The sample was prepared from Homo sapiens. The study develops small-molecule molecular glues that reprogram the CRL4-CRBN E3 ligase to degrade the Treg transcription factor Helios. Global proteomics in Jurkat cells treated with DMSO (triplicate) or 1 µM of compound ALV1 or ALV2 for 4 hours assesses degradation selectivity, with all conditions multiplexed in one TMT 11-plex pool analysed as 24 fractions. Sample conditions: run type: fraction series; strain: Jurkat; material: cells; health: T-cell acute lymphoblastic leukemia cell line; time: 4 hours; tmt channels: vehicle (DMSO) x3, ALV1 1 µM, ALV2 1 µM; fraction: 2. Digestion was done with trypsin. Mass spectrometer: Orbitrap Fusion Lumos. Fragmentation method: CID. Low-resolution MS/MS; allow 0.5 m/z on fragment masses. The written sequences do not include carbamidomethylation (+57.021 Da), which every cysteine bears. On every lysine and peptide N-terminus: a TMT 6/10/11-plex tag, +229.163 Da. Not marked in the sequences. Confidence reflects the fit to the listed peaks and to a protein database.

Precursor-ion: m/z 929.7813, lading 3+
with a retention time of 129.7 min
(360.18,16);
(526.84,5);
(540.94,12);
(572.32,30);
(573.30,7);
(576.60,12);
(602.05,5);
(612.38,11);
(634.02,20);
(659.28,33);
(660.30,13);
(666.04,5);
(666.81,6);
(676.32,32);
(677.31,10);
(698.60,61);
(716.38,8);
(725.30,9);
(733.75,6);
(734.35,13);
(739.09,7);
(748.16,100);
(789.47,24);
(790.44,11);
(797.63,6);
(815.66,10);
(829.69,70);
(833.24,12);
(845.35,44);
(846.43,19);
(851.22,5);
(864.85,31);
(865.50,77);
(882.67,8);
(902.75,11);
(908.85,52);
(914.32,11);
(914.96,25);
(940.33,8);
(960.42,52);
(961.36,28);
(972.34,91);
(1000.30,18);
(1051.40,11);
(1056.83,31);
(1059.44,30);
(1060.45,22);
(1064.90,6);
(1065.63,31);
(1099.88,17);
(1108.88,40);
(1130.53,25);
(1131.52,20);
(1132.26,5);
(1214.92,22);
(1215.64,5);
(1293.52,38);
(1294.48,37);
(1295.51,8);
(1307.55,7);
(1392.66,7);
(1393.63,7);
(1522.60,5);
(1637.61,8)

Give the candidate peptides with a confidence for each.
LAM[Oxidation]DLPGHADEVYAVDWSPDGQR (prob. 99%)

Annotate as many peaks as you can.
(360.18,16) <y3>;
(526.84,5) <unassigned>;
(540.94,12) <b8++>;
(572.32,30) <y5>;
(573.30,7) <y5 iso1>;
(576.60,12) <b9++>;
(602.05,5) <unassigned>;
(612.38,11) <unassigned>;
(634.02,20) <b10++>;
(659.28,33) <y6>;
(660.30,13) <y6 iso1>;
(666.04,5) <unassigned>;
(666.81,6) <unassigned>;
(676.32,32) <b4>;
(677.31,10) <b4 iso1>;
(698.60,61) <b11++>;
(716.38,8) <unassigned>;
(725.30,9) <unassigned>;
(733.75,6) <unassigned>;
(734.35,13) <unassigned>;
(739.09,7) <b12-H2O++>;
(748.16,100) <b12++>;
(789.47,24) <b5>;
(790.44,11) <b5 iso1>;
(797.63,6) <unassigned>;
(815.66,10) <y22+++>;
(829.69,70) <b13++>;
(833.24,12) <unassigned>;
(845.35,44) <y7>;
(846.43,19) <y7 iso1>;
(851.22,5) <unassigned>;
(864.85,31) <b14++>;
(865.50,77) <unassigned>;
(882.67,8) <unassigned>;
(902.75,11) <unassigned>;
(908.85,52) <unassigned>;
(914.32,11) <unassigned>;
(914.96,25) <unassigned>;
(940.33,8) <unassigned>;
(960.42,52) <y8>;
(961.36,28) <y8 iso1>;
(972.34,91) <b16++>;
(1000.30,18) <y18++>;
(1051.40,11) <unassigned>;
(1056.83,31) <y19++>;
(1059.44,30) <y9>;
(1060.45,22) <y9 iso1>;
(1064.90,6) <b17++>;
(1065.63,31) <unassigned>;
(1099.88,17) <unassigned>;
(1108.88,40) <b18++>;
(1130.53,25) <y10>;
(1131.52,20) <y10 iso1>;
(1132.26,5) <unassigned>;
(1214.92,22) <unassigned>;
(1215.64,5) <unassigned>;
(1293.52,38) <y11>;
(1294.48,37) <y11 iso1>;
(1295.51,8) <unassigned>;
(1307.55,7) <b22++>;
(1392.66,7) <y12>;
(1393.63,7) <y12 iso1>;
(1522.60,5) <unassigned>;
(1637.61,8) <unassigned>